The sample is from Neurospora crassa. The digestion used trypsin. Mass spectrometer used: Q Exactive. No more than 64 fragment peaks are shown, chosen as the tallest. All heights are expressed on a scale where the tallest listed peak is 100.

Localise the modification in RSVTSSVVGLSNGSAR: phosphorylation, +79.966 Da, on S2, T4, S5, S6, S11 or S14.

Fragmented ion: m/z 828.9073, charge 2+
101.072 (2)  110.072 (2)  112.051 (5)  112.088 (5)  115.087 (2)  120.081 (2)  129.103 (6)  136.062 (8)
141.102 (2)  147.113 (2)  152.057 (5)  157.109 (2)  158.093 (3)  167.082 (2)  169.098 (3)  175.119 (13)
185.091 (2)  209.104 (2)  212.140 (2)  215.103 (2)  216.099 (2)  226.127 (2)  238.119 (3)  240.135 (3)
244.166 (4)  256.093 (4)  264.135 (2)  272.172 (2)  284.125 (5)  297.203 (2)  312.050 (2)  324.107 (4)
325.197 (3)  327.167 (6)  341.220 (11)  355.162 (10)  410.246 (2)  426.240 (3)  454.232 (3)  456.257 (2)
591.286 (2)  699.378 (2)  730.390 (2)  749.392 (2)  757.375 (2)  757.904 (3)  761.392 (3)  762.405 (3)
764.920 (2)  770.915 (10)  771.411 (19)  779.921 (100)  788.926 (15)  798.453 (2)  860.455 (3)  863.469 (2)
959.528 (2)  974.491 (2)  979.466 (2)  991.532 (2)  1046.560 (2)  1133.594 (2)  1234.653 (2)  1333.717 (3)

Looking at b2 at 324.107 and y14 at 1333.717, the match is with S2, not with T4. What is seen for b2 at 324.107, y12 at 1133.594 and y14 at 1333.717 fits S2 and does not fit S5. With the modification on S2 there is a fit to b2 at 324.107, y12 at 1133.594 and y14 at 1333.717; with it on S6 there is not. So it is S2: RS[Phospho]VTSSVVGLSNGSAR.

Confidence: very strong
Peak assignments: {"112.088": "imm R-NH3", "157.109": "y1-H2O", "158.093": "y1-NH3", "175.119": "y1", "216.099": "internal GSA", "226.127": "b2-H3PO4", "324.107": "b2", "325.197": "b3-H3PO4", "591.286": "y6", "699.378": "b7-H3PO4", "761.392": "y8", "779.921": "precursor-H3PO4++", "798.453": "b8-H3PO4", "860.455": "y9", "959.528": "y10", "1046.560": "y11", "1133.594": "y12", "1333.717": "y14"}